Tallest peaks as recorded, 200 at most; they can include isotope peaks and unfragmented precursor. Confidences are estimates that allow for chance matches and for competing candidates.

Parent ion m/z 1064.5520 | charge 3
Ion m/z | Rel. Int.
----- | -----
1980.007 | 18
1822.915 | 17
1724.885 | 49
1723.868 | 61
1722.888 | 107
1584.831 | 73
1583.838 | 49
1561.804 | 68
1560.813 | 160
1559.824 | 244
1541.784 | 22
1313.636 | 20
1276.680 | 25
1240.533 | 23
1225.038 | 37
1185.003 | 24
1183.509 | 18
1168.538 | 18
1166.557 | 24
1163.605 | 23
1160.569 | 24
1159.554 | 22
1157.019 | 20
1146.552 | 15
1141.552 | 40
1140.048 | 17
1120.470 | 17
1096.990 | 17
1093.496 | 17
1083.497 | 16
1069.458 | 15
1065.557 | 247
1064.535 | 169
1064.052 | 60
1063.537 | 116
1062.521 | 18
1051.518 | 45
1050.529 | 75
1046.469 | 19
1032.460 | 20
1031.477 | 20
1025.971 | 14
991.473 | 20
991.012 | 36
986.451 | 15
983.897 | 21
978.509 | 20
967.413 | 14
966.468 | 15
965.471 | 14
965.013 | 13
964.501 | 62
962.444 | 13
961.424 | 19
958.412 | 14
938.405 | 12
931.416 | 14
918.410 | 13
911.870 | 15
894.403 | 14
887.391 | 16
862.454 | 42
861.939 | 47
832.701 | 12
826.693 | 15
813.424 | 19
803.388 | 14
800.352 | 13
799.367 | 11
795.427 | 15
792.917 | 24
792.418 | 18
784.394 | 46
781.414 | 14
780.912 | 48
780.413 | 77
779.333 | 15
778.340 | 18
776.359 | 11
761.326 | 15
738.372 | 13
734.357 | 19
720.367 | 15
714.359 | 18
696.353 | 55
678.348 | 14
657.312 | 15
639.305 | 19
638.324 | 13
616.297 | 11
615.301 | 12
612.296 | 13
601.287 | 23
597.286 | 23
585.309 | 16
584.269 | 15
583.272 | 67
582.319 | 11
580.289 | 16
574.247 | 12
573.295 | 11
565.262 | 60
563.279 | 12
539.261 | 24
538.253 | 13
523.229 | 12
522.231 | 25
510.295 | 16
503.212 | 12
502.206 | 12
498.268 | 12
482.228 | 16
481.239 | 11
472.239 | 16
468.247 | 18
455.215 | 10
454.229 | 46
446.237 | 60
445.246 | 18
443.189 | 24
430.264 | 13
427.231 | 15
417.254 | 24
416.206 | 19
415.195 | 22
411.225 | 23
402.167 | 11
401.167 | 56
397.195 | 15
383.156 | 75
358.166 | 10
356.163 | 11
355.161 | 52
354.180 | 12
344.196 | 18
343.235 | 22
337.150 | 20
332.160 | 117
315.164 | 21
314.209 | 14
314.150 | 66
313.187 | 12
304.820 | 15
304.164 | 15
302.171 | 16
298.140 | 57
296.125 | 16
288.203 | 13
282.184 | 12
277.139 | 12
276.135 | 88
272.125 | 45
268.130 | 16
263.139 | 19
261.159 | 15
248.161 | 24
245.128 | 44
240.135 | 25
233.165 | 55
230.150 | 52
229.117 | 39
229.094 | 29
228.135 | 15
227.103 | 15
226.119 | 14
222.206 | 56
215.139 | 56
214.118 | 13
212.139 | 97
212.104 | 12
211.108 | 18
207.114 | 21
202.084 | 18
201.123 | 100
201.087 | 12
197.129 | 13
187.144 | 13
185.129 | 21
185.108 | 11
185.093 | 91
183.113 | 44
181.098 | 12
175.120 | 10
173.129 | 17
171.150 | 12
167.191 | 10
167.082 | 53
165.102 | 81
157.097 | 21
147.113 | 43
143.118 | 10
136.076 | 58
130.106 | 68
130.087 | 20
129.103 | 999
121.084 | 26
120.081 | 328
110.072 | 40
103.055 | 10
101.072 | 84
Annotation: 147.113 y(1) +K, 248.161 y(2) +T, 734.357 y(6), 862.454 y(7) +K, 1050.529 y(9) +ST, 1163.605 y(10) +L, 582.319 y(10) 2+, 1276.680 y(11) +L, 1559.824 y(14) +PAD, 780.413 y(14) 2+, 1722.888 y(15) +Y, 861.939 y(15) 2+, 1980.007 y(18) +GTV, 229.117 b(2) +EV, 401.167 b(4) +GD, 601.287 b(6) +VT, 714.359 b(7) +I, 813.424 b(8) +V, 129.103 y(1)-H2O, 130.087 y(1)-NH3, 230.150 y(2)-H2O, 343.235 y(3)-H2O, 1541.784 y(14)-H2O, 211.108 b(2)-H2O, 268.130 b(3)-H2O, 383.156 b(4)-H2O, 482.228 b(5)-H2O, 583.272 b(6)-H2O, 696.353 b(7)-H2O, 795.427 b(8)-H2O, 201.123 a(2), 272.125 int. VGD, 302.171 int. LST, 313.187 int. VVN, 314.209 int. VTI, 332.160 int. YPA, 427.231 int. VVNN, 430.264 int. LSTK, 510.295 int. PADLL, 136.076 Imm-Y, 130.106 y(1)-H2O M+1, 402.167 b(4) M+1, 780.912 y(14) 2+ M+1, 781.414 y(14) 2+ M+2
Call: EVGDVTIVVNNAGTVYPADLLSTKDEEITK isolated at M+1
Assignment confidence: 0.90
Mods: none; Matched intensity: 38%; Bond coverage: 15 of 29; Protein's organism: Homo sapiens

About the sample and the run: Species of origin: Homo sapiens. The sample: material: liver tissue; method: LC-MS/MS, Q Exactive HF. Protease: trypsin. Fragmentation = HCD.